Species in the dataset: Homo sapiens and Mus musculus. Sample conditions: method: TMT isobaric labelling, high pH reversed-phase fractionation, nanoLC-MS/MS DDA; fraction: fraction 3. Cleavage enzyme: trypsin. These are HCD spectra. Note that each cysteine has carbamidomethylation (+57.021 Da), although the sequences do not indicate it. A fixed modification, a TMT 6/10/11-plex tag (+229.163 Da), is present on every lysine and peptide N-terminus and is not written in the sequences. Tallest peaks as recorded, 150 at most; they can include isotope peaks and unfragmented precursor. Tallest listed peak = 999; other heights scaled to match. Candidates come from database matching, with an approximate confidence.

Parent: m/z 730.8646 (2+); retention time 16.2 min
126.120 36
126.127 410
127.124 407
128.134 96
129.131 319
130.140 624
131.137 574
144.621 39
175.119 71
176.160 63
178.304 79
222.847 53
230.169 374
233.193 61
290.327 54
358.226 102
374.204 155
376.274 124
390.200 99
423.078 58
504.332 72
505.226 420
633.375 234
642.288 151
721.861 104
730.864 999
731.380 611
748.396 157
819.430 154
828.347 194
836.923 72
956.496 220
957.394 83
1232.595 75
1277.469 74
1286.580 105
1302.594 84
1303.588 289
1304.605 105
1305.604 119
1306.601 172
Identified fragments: p 2+ (730.864); tag reporter (130.140); tag reporter (131.137); b2 (505.226); tag reporter (126.127); tag reporter (127.124); cleaved tag (230.169); tag reporter (129.131); y3 (633.375); y6 (956.496); b5 (828.347); y4 (748.396); b3 (642.288); y1 (376.274); p-H2O 2+ (721.861); b1 (390.200); tag reporter (128.134); b6 (957.394); y2 (504.332); tag reporter (126.120)
Peptide matches:
1. CDHADEQK: secure, 99%
Bond coverage: 7 of 7
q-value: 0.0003
Precursor neutral mass: 1459.715 Da